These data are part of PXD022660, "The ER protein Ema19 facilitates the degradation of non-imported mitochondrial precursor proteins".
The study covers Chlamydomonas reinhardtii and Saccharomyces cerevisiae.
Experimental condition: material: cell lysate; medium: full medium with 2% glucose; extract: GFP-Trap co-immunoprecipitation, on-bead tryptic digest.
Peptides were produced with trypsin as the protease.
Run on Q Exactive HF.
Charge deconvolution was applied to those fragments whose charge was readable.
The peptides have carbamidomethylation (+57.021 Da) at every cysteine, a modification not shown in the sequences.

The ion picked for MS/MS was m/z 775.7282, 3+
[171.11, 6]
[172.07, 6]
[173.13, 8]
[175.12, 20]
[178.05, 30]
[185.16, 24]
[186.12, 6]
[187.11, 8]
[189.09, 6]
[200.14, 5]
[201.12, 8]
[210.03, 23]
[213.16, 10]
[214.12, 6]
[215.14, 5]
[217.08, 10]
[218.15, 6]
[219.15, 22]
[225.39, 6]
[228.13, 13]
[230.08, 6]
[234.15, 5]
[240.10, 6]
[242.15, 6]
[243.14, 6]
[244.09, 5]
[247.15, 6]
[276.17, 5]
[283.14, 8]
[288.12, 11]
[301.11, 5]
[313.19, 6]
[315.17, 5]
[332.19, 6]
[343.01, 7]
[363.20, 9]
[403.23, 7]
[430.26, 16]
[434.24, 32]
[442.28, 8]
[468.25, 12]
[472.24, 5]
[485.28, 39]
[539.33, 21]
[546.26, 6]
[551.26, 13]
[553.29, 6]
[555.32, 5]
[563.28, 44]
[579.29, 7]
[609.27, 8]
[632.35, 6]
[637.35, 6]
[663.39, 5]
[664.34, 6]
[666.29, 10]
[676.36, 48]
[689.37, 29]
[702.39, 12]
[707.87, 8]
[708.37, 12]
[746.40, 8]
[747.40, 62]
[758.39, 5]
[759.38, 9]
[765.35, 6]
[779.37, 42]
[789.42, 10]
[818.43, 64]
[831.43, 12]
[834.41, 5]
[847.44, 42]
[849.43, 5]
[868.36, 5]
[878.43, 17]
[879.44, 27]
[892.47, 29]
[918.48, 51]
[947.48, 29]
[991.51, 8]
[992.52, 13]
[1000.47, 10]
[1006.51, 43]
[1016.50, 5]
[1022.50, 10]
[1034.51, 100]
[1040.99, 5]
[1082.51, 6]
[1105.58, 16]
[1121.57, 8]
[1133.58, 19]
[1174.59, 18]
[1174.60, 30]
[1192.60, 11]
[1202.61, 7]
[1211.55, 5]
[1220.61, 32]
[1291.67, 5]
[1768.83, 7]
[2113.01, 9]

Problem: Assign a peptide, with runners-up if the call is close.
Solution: ATNGGAHGIINVSVSEAAIEASTR (prob. 0.99)

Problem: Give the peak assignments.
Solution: 171.11 GI internal, 172.07 NG internal, 175.12 y1+, 186.12 NV-CO internal, 187.11 VS internal, 189.09 ST internal, 200.14 IN-CO internal, 214.12 NV internal, 215.14 IE-CO internal, 217.08 SE internal, 228.13 IN internal, 243.14 IE internal, 276.17 y2+, 288.12 SEA internal, 363.20 y3+, 434.24 y4+, 546.26 y5-NH3+, 553.29 b12++, 563.28 y5+, 609.27 b7+, 637.35 b14-H2O++, 666.29 b8+, 676.36 y6+, 708.37 y14-H2O++, 747.40 y7+, 779.37 b9+, 818.43 y8+, 892.47 b10+, 918.48 y18-H2O++, 947.48 y9+, 991.51 y20++, 1006.51 b11+, 1016.50 y10-H2O+, 1034.51 y10+, 1105.58 b12+, 1133.58 y11+, 1174.59 b13-H2O+, 1192.60 b13+, 1202.61 y12-H2O+, 1220.61 y12+, 1291.67 b14+